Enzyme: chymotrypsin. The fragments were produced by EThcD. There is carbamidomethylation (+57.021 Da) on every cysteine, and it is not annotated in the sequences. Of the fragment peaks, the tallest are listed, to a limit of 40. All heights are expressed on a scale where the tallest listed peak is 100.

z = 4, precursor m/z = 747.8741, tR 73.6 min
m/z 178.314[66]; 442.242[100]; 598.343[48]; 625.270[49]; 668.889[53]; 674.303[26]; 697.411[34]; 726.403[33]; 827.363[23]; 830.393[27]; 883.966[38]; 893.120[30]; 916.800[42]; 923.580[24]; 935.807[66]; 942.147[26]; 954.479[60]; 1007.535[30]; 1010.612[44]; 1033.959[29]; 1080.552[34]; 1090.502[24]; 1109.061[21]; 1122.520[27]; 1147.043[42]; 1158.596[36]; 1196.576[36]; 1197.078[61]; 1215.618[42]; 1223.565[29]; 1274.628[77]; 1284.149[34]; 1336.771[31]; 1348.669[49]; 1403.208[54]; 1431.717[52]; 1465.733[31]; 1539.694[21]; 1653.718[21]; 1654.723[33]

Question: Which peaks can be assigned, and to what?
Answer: {"z5+": 674.303, "z7+": 830.393, "z10+": 1223.565, "z14+": 1653.718, "z14++": 827.363, "z19++": 1033.959, "z20++": 1090.502, "z21++": 1147.043, "z22++": 1196.576, "z23++": 1274.628, "z27+++": 954.479, "c5+": 442.242, "c6+": 598.343, "c7+": 697.411, "c9+": 923.580, "c10+": 1010.612, "c14+": 1336.771, "c14++": 668.889, "c15++": 726.403, "c18++": 883.966, "c21++": 1080.552, "c22++": 1109.061, "c23++": 1158.596, "c24++": 1215.618, "c25++": 1284.149, "c26++": 1348.669, "c27+++": 942.147, "z13+H+": 1539.694, "z14+H+": 1654.723, "z22++ isotope": 1197.078}

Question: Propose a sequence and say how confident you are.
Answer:
1) [-17.0265]-QGGAKRVIISAPSADAPM[+15.9949]FVM[+15.9949]GVNHEKY - 0.99

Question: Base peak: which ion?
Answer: Peak m/z 442.242 -> c5+: the first 5 residues (QGGAK), charge 1+.

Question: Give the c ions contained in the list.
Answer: c5, c6, c7, c9, c10, c14, c15, c18, c21, c22, c23, c24, c25, c26 and c27.

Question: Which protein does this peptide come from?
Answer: Glyceraldehyde-3-phosphate dehydrogenase (GAPDH, P04406), residues 113 to 140.